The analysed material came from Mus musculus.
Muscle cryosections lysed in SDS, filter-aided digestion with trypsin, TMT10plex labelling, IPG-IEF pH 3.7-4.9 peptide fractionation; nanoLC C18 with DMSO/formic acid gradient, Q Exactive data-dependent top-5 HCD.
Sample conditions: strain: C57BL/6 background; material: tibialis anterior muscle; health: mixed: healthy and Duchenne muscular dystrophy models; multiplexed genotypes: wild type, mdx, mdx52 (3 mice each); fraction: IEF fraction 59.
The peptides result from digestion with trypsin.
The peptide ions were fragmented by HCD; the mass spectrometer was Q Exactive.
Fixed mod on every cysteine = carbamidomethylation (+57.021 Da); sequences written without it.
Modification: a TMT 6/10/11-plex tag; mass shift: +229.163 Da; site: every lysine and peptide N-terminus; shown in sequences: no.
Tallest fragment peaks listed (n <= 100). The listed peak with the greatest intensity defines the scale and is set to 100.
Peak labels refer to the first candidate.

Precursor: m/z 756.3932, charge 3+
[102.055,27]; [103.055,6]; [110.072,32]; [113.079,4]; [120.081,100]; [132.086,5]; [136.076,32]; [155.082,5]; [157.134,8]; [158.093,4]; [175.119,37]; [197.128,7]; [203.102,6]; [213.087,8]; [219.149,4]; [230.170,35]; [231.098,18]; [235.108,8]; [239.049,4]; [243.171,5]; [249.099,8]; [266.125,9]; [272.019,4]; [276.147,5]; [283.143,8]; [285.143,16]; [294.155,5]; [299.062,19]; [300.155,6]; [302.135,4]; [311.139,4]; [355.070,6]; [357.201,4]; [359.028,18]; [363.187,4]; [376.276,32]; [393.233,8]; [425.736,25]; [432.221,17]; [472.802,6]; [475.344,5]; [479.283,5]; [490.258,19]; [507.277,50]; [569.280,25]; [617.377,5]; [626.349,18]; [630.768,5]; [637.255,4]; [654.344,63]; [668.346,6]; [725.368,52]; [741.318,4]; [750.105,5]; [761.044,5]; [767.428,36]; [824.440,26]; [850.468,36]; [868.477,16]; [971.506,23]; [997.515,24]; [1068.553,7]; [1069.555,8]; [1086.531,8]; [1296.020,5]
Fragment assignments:
175.119  y1 +R
432.221  y3 +QE
569.280  y4 +H
285.143  y4^2
668.346  y5 +V
725.368  y6 +G
363.187  y6^2
824.440  y7 +V
971.506  y8 +F
1086.531  y9 +D
393.233  b1 +Y
507.277  b2 +N
654.344  b3 +F
767.428  b4 +L
868.477  b5 +T
997.515  b6 +E
1068.553  b7 +A
158.093  y1-NH3
850.468  b5-H2O
479.283  a2
626.349  a3
203.102  int TE-CO
213.087  int TE-H2O
231.098  int TE
266.125  int HQ
294.155  int GVH
300.155  int ALD
302.135  int TEA
102.055  Imm-E
110.072  Imm-H
120.081  Imm-F
136.076  Imm-Y
230.170  cleaved tag
1069.555  b7 iso1
Rank 1: YNFLTEALDFVGVHQER
How sure: very high, 99%
Mods: only the fixed ones
Molecular formula: C101[13C]4H156N25[15N]O30
Error: -0.3 ppm
Explained intensity: 75%
Protein: Nucleoporin NUP188 (Nup188, Q6ZQH8)
Location: 1413-1429
Observed mass: 2266.158 Da
Residues the ladder does not order: Q15-E16